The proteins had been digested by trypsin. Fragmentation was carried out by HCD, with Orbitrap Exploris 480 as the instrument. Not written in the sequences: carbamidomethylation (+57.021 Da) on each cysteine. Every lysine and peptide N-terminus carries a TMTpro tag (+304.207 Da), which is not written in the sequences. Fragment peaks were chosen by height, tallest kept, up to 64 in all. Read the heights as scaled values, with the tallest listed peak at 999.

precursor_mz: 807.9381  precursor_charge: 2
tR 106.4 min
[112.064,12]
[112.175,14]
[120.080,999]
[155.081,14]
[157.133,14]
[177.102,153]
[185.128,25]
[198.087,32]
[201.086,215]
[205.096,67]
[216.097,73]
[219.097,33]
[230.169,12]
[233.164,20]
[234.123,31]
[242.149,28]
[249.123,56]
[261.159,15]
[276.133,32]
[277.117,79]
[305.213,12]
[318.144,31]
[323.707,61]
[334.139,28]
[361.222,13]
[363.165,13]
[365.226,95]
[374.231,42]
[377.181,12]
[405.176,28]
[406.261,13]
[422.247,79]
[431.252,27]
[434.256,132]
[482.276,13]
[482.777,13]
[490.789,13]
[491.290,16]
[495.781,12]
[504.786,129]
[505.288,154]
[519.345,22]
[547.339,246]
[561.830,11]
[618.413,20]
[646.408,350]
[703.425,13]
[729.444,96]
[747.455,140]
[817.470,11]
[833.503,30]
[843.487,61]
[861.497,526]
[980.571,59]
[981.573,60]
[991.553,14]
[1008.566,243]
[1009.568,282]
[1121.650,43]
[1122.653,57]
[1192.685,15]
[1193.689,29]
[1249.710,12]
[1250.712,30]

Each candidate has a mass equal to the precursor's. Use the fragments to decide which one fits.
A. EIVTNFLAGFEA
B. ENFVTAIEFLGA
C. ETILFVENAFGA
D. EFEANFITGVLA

Option A: EIVTNFLAGFEA. Matched ions (b and y): 10 for A, 1 for B, 2 for C and 1 for D.

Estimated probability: 0.99
Assignments: y2 219.097; b1 434.256; b2 547.339; b3 646.408; b4 747.455; b5 861.497; b6 1008.566; b7 1121.650; b8 1192.685; b9 1249.710; y2-H2O 201.086; y4-H2O 405.176; b4-H2O 729.444; b5-H2O 843.487; a1 406.261; a2 519.345; a3 618.413; a5 833.503; a6 980.571; int LA-CO 157.133; int GF-CO 177.102; int LA 185.128; int TN-H2O 198.087; int GF 205.096; int TN 216.097; int FL-CO 233.164; int LAG 242.149; int FE-CO 249.123; int FL 261.159; int AGF 276.133; int FE 277.117; int GFE 334.139; int TNF 363.165; imm(F) 120.080; cleaved tag 305.213; a6 13C 981.573; b6 13C 1009.568; b7 13C 1122.653